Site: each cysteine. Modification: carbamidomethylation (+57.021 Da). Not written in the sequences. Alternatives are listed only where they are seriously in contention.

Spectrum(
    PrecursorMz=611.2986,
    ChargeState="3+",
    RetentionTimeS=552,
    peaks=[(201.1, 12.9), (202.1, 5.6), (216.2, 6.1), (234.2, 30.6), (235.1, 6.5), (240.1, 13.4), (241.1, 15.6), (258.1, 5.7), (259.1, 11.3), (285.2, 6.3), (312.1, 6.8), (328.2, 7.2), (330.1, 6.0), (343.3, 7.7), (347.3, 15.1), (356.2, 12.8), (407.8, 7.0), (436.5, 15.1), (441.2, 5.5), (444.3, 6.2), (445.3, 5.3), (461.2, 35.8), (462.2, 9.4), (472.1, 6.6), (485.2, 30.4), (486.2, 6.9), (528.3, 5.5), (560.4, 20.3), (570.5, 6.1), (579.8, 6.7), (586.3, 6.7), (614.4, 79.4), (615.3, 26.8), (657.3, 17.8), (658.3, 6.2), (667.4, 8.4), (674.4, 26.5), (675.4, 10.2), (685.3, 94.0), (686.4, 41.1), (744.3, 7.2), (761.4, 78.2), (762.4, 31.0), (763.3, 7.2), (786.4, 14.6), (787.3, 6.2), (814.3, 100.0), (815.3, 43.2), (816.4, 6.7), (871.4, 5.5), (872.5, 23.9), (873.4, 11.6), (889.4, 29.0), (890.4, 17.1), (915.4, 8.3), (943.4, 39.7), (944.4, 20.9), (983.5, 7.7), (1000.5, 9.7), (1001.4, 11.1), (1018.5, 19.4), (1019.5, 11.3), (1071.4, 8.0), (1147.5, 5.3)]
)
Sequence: RQAEEAEEQSNVNLSK 99%
Modified residues: none
Molecular formula: C73H122N24O31
Monoisotopic mass: 1830.8708 Da
Error: +1.7 ppm
Source protein: Myosin-1 (MYH1, P12882)
Position in protein: 1884-1899
Protein's organism: Homo sapiens
Neutral mass: 1830.874 Da
Peaks accounted for:
234.2	y2
285.2	b2
328.2	a3
330.1	y3-NH3
343.3	b6++
347.3	y3
356.2	b3
407.8	b7++
444.3	y4-NH3
461.2	y4
462.2	y4 13C
472.1	b8++
485.2	b4
486.2	b4 13C
560.4	y5
579.8	b10++
586.3	a5
614.4	b5
615.3	b5 13C
657.3	y6-NH3 or a6
667.4	b6-H2O
674.4	y6
675.4	y6 13C
685.3	b6
744.3	y7-NH3
761.4	y7
762.4	y7 13C
786.4	a7
814.3	b7
815.3	b7 13C
871.4	y8-H2O
872.5	y8-NH3
873.4	y8-NH3 13C
889.4	y8
890.4	y8 13C
943.4	b8
944.4	b8 13C
1000.5	y9-H2O
1001.4	y9-NH3
1018.5	y9
1019.5	y9 13C
1071.4	b9
1147.5	y10

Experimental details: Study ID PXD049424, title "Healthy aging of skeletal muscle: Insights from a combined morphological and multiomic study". Organism(s): Homo sapiens. Sample conditions: material: skeletal muscle biopsy; clinical group: healthy (no neuromuscular disorder); extract: whole tissue protein lysate, tryptic digest. For digestion, trypsin was used. Peptides were fragmented with HCD and the spectra were recorded on Orbitrap Fusion Lumos. Expect fragment mass errors of up to 0.5 m/z.